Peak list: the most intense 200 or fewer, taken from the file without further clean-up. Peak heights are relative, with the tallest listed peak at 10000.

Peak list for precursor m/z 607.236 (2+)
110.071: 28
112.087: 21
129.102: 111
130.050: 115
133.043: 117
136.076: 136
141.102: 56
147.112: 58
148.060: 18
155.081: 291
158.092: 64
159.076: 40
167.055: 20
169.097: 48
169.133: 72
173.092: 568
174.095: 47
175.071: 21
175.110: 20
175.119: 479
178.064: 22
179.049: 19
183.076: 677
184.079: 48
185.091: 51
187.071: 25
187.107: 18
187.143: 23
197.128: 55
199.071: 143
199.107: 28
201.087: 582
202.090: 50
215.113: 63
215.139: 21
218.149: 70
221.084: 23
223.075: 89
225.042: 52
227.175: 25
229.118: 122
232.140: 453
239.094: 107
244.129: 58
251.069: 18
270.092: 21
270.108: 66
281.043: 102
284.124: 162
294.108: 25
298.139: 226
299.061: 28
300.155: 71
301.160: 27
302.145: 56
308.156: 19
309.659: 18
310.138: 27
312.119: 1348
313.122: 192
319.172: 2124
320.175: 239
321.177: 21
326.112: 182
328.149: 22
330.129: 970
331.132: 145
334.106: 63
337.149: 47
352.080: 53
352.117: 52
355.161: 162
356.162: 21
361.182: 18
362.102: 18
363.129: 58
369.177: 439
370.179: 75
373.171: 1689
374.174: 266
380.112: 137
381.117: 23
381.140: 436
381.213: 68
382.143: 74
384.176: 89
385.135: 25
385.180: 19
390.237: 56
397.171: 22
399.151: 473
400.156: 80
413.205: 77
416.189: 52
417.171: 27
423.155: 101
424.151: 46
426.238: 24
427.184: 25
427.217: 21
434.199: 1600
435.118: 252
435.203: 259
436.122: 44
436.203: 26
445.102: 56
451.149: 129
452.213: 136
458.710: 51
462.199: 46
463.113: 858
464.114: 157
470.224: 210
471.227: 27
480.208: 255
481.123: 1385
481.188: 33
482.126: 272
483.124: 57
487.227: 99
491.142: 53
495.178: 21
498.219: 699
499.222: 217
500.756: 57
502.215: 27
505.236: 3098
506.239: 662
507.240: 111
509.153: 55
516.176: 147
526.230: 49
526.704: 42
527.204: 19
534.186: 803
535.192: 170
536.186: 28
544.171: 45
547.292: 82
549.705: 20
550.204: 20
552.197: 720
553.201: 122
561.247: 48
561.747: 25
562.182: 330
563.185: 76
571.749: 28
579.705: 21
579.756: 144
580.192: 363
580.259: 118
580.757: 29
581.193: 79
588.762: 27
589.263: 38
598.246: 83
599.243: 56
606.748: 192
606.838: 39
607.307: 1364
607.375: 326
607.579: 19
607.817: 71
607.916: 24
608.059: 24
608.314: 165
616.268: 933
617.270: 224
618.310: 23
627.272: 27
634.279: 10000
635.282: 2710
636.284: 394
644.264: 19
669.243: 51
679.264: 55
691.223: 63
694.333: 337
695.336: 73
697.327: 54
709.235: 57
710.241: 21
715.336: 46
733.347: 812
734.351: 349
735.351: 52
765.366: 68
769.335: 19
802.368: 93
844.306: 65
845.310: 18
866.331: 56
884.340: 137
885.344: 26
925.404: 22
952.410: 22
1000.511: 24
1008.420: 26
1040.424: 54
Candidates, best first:
1. EAEC(triox)VEADSGR	90%
PTMs: trioxidation on C4 | Bonds covered: 9 of 10 | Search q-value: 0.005 | Order not fixed by the main ion series: E1-A2
Labelled peaks: y1 175.119, y2 232.140, y3 319.172, y4 434.199, y5 505.236, y6 634.279, y7 733.347, y8 884.340, b2 201.087, b3 330.129, b4 481.123, b5 580.192, b6 709.235, y1-NH3 158.092, y2-NH3 215.113, y3-H2O 301.160, y3-NH3 302.145, y4-H2O 416.189, y4-NH3 417.171, y5-H2O 487.227, y6-H2O 616.268, y7-H2O 715.336, y8-H2O 866.331, b2-H2O 183.076, b3-H2O 312.119, b4-H2O 463.113, b5-H2O 562.182, b6-H2O 691.223, a2 173.092, a5 552.197, internal-AD-CO 159.076, internal-AD 187.071, internal-C(triox)V-CO 223.075, internal-VE 229.118, internal-C(triox)V 251.069, internal-EC(triox) 281.043, internal-VEA 300.155, internal-AEC(triox) 352.080, internal-EC(triox)V-H2O 362.102, internal-EC(triox)V 380.112, internal-AEC(triox)V 451.149, internal-EC(triox)VE 509.153, imm R-NH3 112.087, a2+i 174.095, b2-H2O+i 184.079, b2+i 202.090, b3-H2O+i 313.122, y3+i 320.175, y3+2i 321.177, b3+i 331.132, internal-EC(triox)V+i 381.117, y4+i 435.203, y4+2i 436.203, b4-H2O+i 464.114, b4+i 482.126, y5+i 506.239, y5+2i 507.240, a5+i 553.201, b5-H2O+i 563.185, b5+i 581.193, y6-H2O+i 617.270, y6+i 635.282, y6+2i 636.284, b6+i 710.241, y7+i 734.351, y7+2i 735.351, y8+i 885.344

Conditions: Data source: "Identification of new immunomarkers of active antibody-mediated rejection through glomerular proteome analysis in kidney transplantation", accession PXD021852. organism=Homo sapiens. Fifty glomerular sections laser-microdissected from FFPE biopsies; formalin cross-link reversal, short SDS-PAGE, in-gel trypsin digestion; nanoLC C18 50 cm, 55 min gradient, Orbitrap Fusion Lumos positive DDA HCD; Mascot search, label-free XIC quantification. Enzyme: trypsin. MS instrument: Orbitrap Fusion Lumos.